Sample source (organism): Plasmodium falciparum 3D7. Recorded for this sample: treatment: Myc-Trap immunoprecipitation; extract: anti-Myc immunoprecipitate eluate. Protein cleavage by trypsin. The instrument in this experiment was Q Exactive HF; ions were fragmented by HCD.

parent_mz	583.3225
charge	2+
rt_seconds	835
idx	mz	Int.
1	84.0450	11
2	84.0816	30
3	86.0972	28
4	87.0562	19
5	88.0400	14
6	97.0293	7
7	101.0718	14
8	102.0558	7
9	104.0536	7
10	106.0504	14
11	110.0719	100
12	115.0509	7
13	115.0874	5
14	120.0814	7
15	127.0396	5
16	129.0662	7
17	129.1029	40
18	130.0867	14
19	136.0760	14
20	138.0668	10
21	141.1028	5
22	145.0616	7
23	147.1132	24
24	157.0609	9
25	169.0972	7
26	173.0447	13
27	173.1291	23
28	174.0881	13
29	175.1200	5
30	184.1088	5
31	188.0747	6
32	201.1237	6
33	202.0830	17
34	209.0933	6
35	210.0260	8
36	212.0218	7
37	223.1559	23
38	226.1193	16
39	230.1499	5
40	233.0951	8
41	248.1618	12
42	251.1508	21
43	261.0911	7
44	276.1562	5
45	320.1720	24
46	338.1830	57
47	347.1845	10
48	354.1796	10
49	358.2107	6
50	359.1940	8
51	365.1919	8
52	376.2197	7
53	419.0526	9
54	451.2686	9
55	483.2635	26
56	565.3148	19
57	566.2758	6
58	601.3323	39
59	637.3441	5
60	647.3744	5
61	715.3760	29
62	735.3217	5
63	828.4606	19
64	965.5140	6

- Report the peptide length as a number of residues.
  The peptide has 10 residues.

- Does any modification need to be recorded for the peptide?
  No.

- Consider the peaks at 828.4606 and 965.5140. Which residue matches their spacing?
  A gap of 137.0534 fits histidine (H), residue mass 137.0589.

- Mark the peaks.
  110.0719 -> imm H, 338.1830 -> b3, 129.1029 -> y1-H2O, 601.3323 -> y5, 84.0816 -> imm K-NH3, 715.3760 -> y6, 86.0972 -> imm L/I, 483.2635 -> y8²⁺, 320.1720 -> b3-H2O, 147.1132 -> y1, 173.1291 -> a2, 223.1559 -> int(LH-CO), 251.1508 -> int(LH), 565.3148 -> b5, 828.4606 -> y7, 87.0562 -> imm N, 226.1193 -> int(PQ), 130.0867 -> y1-NH3, 101.0718 -> imm Q, 248.1618 -> y2, 84.0450 -> imm Q-NH3, 354.1796 -> int(PQQ), 451.2686 -> b4, 359.1940 -> y3-NH3, 365.1919 -> int(HIN), 376.2197 -> y3, 965.5140 -> y8, 201.1237 -> b2, 358.2107 -> y3-H2O, 230.1499 -> y2-H2O

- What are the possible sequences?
  SLHINPQQTK
Conf.: 99%
Competing matches: -

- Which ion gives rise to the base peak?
  Peak at m/z 110.0719, assigned imm H: the immonium ion of histidine.

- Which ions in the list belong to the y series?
  y1, y2, y3, y5, y6, y7 and y8.